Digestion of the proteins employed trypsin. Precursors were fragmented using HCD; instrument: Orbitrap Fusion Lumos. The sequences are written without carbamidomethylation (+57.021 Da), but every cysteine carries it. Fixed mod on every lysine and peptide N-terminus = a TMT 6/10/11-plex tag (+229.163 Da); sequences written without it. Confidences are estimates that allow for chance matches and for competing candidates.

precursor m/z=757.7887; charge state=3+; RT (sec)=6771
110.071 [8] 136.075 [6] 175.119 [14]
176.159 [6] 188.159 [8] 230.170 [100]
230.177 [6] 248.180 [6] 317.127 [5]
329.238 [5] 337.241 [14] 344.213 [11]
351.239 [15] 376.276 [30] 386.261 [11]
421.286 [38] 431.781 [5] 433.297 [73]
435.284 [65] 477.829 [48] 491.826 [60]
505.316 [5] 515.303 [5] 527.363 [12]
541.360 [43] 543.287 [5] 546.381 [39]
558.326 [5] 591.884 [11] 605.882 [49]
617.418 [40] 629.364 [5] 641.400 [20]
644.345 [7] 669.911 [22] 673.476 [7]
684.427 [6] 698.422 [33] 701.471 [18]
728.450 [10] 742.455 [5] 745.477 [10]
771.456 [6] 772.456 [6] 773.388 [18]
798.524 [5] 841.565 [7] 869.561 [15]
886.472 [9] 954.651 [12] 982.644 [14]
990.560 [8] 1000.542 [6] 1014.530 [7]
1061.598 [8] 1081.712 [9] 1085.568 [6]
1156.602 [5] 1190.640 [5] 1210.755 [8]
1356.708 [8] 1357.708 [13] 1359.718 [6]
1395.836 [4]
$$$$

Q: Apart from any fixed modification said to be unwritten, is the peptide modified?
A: Modifications to report: none.

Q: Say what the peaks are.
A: intact tag = 230.170 | internal GMQ = 317.127 | b1 = 344.213 | b2(2+) = 351.239 | y1 = 376.276 | y2 = 433.297 | b4(2+) = 435.284 | b5(2+) = 491.826 | b6(2+) = 541.360 | y3 = 546.381 | b7(2+) = 605.882 | y4 = 617.418 | b8(2+) = 641.400 | b9(2+) = 669.911 | a2 = 673.476 | b10(2+) = 698.422 | b2 = 701.471 | y5-NH3 = 728.450 | y5 = 745.477 | b3 = 798.524 | a4 = 841.565 | b4 = 869.561 | a5 = 954.651 | b5 = 982.644 | y8 = 990.560 | y9 = 1061.598 | b6 = 1081.712 | y10 = 1190.640 | b7 = 1210.755 | b10 = 1395.836

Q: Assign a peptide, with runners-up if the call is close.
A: NKPAIVEAGGMQALGK
Reliability: 99%